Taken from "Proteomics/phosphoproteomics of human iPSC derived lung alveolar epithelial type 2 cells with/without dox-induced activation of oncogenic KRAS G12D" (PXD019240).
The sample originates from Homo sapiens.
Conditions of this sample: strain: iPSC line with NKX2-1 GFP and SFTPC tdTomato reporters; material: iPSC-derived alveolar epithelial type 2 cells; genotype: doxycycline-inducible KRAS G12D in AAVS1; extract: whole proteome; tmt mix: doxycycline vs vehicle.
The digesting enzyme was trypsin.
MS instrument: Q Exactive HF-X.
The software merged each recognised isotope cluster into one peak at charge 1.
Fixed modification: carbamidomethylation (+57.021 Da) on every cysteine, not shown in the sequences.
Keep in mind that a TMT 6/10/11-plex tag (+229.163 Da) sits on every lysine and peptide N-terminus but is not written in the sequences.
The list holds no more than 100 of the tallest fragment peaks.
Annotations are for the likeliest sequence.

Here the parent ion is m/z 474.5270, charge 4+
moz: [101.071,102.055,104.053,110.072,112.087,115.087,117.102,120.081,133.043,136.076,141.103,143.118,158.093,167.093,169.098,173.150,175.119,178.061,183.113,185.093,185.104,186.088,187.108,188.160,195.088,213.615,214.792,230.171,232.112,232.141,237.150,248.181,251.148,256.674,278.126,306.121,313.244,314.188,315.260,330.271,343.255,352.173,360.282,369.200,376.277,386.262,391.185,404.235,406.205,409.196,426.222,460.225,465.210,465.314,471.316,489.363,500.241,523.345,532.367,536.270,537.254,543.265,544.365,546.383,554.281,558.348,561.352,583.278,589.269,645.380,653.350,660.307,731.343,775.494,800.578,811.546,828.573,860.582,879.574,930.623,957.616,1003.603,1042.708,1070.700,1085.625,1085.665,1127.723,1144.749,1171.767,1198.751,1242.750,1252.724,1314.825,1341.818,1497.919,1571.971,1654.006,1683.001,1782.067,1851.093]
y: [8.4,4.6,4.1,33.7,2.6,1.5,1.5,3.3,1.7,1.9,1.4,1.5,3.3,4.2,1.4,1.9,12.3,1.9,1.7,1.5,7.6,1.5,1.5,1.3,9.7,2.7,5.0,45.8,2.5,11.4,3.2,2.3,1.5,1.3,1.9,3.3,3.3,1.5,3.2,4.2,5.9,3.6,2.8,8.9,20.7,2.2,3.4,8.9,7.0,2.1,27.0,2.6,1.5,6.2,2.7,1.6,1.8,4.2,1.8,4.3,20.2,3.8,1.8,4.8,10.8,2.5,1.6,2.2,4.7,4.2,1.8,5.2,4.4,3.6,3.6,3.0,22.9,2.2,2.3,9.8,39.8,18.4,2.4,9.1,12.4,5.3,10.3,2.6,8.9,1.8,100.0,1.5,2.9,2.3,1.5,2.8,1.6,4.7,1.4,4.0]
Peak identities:
101.07 → immonium Q
102.06 → immonium E
110.07 → immonium H
112.09 → immonium R-NH3
158.09 → y1-NH3
167.09 → int GH-CO
175.12 → y1
185.10 → y3(2+)
186.09 → int QG
195.09 → int GH
213.62 → y4(2+)
230.17 → whole tag
232.14 → y2
315.26 → a1
343.26 → b1
352.17 → y3-NH3
369.20 → y3
409.20 → y4-NH3
426.22 → y4
471.32 → b2
537.25 → y5-NH3
554.28 → y5
653.35 → y6
800.58 → a3
811.55 → b3-NH3
828.57 → b3
957.62 → b4
1042.71 → a5
1070.70 → b5
1127.72 → b6
1242.75 → b7
1341.82 → b8
Assignment: LQKELGDVQGHGR (0.99)
Matched intensity: 63%
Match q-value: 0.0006
Observed mass: 1894.079 Da
Order not shown by the fragments: none